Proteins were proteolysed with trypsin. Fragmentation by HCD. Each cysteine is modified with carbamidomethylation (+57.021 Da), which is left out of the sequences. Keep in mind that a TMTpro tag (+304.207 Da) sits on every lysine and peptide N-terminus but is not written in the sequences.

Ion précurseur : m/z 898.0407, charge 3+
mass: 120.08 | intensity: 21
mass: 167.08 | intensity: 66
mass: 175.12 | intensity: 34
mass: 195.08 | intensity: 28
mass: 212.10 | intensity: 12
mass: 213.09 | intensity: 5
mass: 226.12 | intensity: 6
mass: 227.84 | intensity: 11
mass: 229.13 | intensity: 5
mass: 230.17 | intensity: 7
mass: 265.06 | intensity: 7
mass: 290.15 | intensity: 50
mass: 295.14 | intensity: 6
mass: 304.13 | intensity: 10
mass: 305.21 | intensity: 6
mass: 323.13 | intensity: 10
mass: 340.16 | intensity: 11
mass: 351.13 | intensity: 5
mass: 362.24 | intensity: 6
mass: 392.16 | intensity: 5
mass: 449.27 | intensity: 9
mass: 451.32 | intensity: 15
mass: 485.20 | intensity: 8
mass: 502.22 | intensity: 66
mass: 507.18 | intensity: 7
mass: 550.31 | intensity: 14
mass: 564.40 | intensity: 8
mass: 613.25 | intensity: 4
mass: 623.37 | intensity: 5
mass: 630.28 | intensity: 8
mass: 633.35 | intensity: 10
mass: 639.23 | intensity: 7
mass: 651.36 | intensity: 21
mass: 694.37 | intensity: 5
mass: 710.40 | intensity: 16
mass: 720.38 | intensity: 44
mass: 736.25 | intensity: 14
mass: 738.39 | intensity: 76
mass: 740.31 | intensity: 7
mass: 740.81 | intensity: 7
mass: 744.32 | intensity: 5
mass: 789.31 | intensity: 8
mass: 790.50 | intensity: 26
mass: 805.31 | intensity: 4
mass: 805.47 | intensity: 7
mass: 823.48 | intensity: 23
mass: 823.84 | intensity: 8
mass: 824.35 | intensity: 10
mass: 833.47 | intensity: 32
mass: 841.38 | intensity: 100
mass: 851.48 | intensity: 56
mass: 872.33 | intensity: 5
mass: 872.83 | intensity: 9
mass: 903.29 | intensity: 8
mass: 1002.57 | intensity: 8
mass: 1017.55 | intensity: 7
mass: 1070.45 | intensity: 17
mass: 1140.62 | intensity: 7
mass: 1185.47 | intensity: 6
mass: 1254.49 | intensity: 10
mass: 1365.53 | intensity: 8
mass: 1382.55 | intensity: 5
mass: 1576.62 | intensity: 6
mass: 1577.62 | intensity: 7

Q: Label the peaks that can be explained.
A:
175.12 → y1
290.15 → y2
502.22 → y4
630.28 → y5
744.32 → y6
841.38 → y7
1070.45 → y10
1185.47 → y11
362.24 → b1
449.27 → b2
550.31 → b3
651.36 → b4
738.39 → b5
851.48 → b6
485.20 → y4-17
613.25 → y5-17
824.35 → y7-17
1254.49 → y12-98
1382.55 → y13-98
740.31 → y14-98^2+
872.33 → y16-98^2+
633.35 → b4-18
720.38 → b5-18
833.47 → b6-18
1017.55 → b8-98
623.37 → a4
710.40 → a5
823.48 → a6
212.10 → int(PN)
213.09 → int(DP)
226.12 → int(PQ)
265.06 → int(PS(ph))
340.16 → int(PNQ)
305.21 → tag ion
740.81 → y14-98^2+ isotope
872.83 → y16-98^2+ isotope

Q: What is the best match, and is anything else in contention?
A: {"GSTTSIPS(ph)PQS(ph)DGGDPNQPDDR": "99%"}